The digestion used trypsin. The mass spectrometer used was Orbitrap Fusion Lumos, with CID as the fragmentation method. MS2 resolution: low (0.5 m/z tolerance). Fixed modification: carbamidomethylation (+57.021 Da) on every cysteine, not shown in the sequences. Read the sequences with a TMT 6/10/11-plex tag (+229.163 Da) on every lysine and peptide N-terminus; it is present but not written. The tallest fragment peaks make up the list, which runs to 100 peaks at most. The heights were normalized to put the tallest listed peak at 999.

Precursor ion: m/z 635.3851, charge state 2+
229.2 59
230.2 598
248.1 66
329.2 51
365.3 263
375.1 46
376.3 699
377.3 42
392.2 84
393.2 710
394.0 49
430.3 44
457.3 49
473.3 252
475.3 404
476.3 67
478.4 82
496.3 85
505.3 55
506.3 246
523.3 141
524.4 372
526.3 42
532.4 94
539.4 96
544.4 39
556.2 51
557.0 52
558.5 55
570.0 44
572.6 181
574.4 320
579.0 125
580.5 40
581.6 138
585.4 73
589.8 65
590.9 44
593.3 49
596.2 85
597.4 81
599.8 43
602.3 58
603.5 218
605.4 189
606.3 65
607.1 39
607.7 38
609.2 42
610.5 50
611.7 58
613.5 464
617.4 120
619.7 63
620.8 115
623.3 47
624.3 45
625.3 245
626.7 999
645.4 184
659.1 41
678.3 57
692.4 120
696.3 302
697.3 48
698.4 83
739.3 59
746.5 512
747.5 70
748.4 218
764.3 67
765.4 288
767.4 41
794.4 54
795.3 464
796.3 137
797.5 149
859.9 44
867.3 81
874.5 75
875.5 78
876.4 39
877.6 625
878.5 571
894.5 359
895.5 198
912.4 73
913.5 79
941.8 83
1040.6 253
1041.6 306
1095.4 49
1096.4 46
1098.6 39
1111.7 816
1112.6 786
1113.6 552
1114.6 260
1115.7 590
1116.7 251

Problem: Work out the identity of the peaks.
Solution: 626.7 -> precursor-H2O++, 393.2 -> b1, 376.3 -> y1, 877.6 -> y6, 746.5 -> y5, 795.3 -> b5, 475.3 -> y2, 524.4 -> b2, 894.5 -> b6, 574.4 -> y3, 696.3 -> b4, 365.3 -> a1, 506.3 -> b2-H2O, 625.3 -> b3, 895.5 -> b6 iso1, 645.4 -> y4, 796.3 -> b5 iso1, 496.3 -> a2, 747.5 -> y5 iso1, 476.3 -> y2 iso1, 678.3 -> b4-H2O, 394.0 -> b1 iso1, 457.3 -> y2-H2O, 697.3 -> b4 iso1, 377.3 -> y1 iso1

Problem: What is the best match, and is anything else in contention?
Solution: YMTAVVK 0.99